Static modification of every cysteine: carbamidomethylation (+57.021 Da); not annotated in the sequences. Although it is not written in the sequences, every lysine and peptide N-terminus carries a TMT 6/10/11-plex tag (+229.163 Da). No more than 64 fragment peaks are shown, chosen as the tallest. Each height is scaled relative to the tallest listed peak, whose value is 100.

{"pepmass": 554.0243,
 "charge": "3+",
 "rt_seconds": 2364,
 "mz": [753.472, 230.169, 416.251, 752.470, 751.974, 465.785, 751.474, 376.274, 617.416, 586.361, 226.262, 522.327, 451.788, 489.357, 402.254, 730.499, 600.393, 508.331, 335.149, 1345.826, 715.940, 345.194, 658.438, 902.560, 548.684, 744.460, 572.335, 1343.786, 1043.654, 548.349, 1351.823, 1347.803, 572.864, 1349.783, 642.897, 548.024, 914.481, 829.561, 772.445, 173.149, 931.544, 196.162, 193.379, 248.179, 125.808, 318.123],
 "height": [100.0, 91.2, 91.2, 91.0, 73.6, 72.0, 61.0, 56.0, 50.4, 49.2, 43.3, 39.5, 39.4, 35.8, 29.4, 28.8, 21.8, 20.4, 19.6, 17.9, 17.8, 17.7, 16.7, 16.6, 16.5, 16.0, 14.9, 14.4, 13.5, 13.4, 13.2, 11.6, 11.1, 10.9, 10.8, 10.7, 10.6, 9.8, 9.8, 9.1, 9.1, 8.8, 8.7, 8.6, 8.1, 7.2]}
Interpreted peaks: whole tag = 230.17, b1+ = 345.19, y1+ = 376.27, b3++ = 416.25, b4++ = 465.79, y2+ = 489.36, b5++ = 522.33, prec-H2O+++ = 548.02, prec-NH3+++ = 548.35, prec-NH3+++ iso1 = 548.68, b6++ = 586.36, y3-NH3+ = 600.39, y3+ = 617.42, b7++ = 642.90, y7++ = 658.44, y4+ = 730.50, y5+ = 829.56, b5+ = 1043.65
Top candidate: DKEVIQLK
Estimated confidence: 99%
Alternative assignments: none
Precursor error: -1.7 ppm
Explained intensity: 48%
Cleavages seen: 6 of 7
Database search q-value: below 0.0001
Measured neutral mass: 1659.051 Da

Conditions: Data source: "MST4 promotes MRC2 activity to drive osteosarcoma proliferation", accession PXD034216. Origin (species): Homo sapiens. Conditions of this sample: strain: SaOS-2; material: osteosarcoma cells; tmt mix: MST4 overexpression and empty vector control, three replicates each. Protein digestion was performed with trypsin. Peptides were fragmented with HCD and the spectra were recorded on Orbitrap Fusion.